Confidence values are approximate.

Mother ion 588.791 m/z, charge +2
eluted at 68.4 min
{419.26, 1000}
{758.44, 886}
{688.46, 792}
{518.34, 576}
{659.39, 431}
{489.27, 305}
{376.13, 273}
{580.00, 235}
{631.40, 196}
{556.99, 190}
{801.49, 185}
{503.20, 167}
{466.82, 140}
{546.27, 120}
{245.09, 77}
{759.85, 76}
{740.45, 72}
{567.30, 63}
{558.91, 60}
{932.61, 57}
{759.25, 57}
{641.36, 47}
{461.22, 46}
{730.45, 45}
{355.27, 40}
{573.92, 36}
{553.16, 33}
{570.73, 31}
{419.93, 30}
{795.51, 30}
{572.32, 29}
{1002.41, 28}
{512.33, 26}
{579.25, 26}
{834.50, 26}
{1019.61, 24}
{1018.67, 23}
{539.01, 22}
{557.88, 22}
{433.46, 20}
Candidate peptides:
1. DEMLGLVPM(ox)R (prob. 99%)
Modifications: oxidation on M9 | Elemental formula: C49H85N13O16S2 | Calculated monoisotopic mass: 1175.5679 Da | Matched intensity: 85% | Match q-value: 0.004 | Protein's organism: Homo sapiens | Neutral mass: 1175.567 Da | Order taken from the database: D1-E2, P8-M9
Matched peaks:
{419.26, 1000} [y3]
{758.44, 886} [b7]
{688.46, 792} [y6]
{518.34, 576} [y4]
{659.39, 431} [b6]
{489.27, 305} [b4]
{376.13, 273} [b3]
{580.00, 235} [precursor-18^2]
{631.40, 196} [y5]
{556.99, 190} [?]
{801.49, 185} [y7]
{503.20, 167} [?]
{466.82, 140} [y8^2]
{546.27, 120} [b5]
{245.09, 77} [b2]
{759.85, 76} [?]
{740.45, 72} [b7-18]
{567.30, 63} [?]
{558.91, 60} [?]
{932.61, 57} [y8]
{759.25, 57} [b7 iso1]
{641.36, 47} [b6-18]
{461.22, 46} [a4]
{730.45, 45} [a7]
{355.27, 40} [?]
{573.92, 36} [?]
{553.16, 33} [?]
{570.73, 31} [?]
{419.93, 30} [?]
{795.51, 30} [?]
{572.32, 29} [?]
{1002.41, 28} [b9]
{512.33, 26} [?]
{579.25, 26} [?]
{834.50, 26} [?]
{1019.61, 24} [?]
{1018.67, 23} [?]
{539.01, 22} [?]
{557.88, 22} [?]
{433.46, 20} [?]

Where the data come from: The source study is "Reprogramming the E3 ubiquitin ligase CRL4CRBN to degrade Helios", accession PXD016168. Material from Homo sapiens was analysed. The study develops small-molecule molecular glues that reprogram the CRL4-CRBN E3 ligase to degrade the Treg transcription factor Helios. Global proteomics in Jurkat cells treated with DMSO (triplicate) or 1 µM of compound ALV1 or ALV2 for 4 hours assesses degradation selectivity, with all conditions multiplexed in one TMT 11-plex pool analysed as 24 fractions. The sample: run type: fraction series; strain: Jurkat; material: cells; health: T-cell acute lymphoblastic leukemia cell line; time: 4 hours; tmt channels: vehicle (DMSO) x3, ALV1 1 µM, ALV2 1 µM; fraction: 17. Proteolytic enzyme: trypsin. Spectra were recorded on Orbitrap Fusion Lumos using CID fragmentation. Fragment tolerance: 0.5 m/z.